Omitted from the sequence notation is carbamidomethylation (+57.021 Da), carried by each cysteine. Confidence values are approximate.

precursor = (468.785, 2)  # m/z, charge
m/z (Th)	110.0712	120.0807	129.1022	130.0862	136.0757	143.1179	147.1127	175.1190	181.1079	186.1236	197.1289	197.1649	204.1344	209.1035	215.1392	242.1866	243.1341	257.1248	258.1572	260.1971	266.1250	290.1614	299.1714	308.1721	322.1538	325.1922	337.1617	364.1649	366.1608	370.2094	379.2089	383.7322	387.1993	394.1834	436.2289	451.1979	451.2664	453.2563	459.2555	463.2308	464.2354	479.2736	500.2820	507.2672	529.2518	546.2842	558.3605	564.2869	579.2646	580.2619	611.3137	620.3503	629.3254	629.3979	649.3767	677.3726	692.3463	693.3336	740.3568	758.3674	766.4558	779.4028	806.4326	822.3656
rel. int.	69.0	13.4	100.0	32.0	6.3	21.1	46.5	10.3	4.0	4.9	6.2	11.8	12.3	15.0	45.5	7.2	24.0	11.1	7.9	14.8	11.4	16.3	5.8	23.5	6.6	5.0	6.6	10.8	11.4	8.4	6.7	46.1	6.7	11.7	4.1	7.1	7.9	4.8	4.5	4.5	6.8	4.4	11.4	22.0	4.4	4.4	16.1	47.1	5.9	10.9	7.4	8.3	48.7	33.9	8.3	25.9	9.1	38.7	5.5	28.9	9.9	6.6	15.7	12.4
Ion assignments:
ion	m/z
y1	147.1127
y2	260.1971
y5	558.3605
y6	629.3979
y7	766.4558
y7(2+)	383.7322
b3	308.1721
b4	379.2089
b5	436.2289
b6	564.2869
b7	677.3726
y1-18	129.1022
y1-17	130.0862
y2-18	242.1866
b3-18	290.1614
a2	143.1179
a7	649.3767
int(AGQ)	257.1248
int(HAG)	266.1250
int(GQI)	299.1714
int(AGQI)	370.2094
int(HAGQ)	394.1834
imm H	110.0712
Best hit: GLHAGQIIK (prob. 99%)
Mods: none
Formula: C42H73N13O11
Monoisotopic mass: 935.5553 Da
Precursor neutral mass: 935.555 Da
Residues the ladder does not order: G1-L2

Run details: Proteolytic enzyme: trypsin. Instrument = Orbitrap Exploris 480; fragmentation = HCD.